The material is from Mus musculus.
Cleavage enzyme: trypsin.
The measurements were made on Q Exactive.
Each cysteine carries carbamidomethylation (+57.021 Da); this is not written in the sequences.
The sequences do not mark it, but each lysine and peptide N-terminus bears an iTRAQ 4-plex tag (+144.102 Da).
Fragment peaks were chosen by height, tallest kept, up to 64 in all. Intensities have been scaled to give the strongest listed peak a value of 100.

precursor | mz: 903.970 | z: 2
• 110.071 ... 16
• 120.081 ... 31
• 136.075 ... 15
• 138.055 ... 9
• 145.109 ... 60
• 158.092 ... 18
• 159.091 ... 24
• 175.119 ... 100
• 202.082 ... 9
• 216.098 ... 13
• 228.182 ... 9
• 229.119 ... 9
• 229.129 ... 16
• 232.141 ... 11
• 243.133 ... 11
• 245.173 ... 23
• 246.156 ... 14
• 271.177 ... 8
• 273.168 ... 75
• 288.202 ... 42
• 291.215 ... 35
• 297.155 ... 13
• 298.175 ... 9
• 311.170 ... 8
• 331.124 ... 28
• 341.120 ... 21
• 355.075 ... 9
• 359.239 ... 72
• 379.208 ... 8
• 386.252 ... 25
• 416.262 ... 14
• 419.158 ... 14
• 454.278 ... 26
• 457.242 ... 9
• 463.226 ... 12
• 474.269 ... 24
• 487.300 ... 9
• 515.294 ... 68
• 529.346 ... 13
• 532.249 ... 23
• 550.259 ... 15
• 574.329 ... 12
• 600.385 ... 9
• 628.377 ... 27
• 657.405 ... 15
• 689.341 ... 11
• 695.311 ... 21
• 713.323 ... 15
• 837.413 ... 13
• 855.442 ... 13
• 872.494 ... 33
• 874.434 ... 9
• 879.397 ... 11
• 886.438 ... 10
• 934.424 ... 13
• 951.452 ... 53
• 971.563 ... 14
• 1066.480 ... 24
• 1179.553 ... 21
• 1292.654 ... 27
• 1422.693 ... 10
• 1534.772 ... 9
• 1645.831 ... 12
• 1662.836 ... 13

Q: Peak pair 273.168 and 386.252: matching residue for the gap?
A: For a gap of 113.084, the match is leucine or isoleucine (L/I), with residue mass 113.084.

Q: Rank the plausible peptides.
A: QLELLDNSFEDLAR
Probability: 0.99

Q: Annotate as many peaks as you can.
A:
ion	m/z
y1+	175.119
y2+	246.156
y3+	359.239
y4+	474.269
y7+	837.413
y8+	951.452
y9+	1066.480
y10+	1179.553
y11+	1292.654
y13+	1534.772
b1+	273.168
b2+	386.252
b3+	515.294
b4+	628.377
y1-NH3+	158.092
y2-NH3+	229.129
y4-NH3+	457.242
y8-NH3+	934.424
a1+	245.173
a3+	487.300
a4+	600.385
NS internal	202.082
LD internal	229.119
LE internal	243.133
imm(F)	120.081
intact tag	145.109

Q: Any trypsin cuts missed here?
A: No site was missed.